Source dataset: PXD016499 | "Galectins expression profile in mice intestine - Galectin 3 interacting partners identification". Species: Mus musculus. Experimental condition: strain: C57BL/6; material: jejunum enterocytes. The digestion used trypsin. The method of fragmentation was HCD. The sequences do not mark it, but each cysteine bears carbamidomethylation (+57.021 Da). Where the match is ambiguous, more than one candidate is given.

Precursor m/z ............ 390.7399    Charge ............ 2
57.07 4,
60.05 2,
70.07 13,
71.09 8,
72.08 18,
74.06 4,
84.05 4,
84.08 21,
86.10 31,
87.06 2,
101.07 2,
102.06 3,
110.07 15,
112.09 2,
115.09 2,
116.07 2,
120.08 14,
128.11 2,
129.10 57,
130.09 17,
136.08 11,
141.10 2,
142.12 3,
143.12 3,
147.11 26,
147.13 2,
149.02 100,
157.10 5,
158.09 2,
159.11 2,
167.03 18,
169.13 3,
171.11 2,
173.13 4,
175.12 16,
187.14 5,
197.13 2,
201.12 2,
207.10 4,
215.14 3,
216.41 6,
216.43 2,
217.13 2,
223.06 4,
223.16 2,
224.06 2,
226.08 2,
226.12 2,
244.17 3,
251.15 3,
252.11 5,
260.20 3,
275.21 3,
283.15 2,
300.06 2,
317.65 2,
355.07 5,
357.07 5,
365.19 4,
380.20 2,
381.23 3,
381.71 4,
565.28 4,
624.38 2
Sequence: GVNHLLK
Match probability: 70%
Next best: nothing close
Annotation:
147.11 y1
260.20 y2
624.38 y5
157.10 b2
130.09 y1-NH3
129.10 a2
365.19 NHL internal
72.08 immonium V
84.08 immonium K-NH3
86.10 immonium L/I
87.06 immonium N
110.07 immonium H